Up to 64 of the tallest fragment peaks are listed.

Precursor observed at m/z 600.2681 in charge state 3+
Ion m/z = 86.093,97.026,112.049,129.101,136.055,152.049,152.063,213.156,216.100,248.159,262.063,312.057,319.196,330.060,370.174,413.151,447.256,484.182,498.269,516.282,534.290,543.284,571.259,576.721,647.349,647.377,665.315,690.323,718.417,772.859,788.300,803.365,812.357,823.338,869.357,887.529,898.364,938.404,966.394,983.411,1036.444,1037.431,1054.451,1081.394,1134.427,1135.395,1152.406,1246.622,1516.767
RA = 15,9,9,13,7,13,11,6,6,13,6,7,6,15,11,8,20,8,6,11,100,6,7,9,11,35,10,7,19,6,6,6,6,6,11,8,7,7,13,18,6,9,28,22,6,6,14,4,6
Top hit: GVGEDIS[+79.9663]DGGNAISGAATK
Estimated confidence: 99%
Modified residues: phosphorylation on S7 | Molecular formula: C69H116N21O33P | Explained intensity: 56% | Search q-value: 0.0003 | From protein: Entericidin B (ecnB, P0ADB9) | Protein positions: 27-45 | Taxon: Escherichia coli | Stretches of unproven order: G1-N11, G15-A16, T18-K19
Peak assignments: 129.101 [a2] | 216.100 [int. SGA] | 248.159 [y2] | 319.196 [y3] | 447.256 [y5] | 516.282 [y6-18] | 534.290 [y6] | 647.377 [y7] | 718.417 [y8] | 772.859 [y17-98^2] | 812.357 [b9-98] | 869.357 [b10-98] | 983.411 [b11-98] | 1054.451 [b12-98] | 1081.394 [b11] | 1134.427 [b12-18] | 1135.395 [b12-17] | 1152.406 [b12]

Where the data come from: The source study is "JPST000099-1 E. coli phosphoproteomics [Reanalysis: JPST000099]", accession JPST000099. The sample was taken from Escherichia coli. Sample details: extract: phosphopeptide enrichment. Enzyme used for proteolysis: trypsin. Acquisition was done on TripleTOF 5600.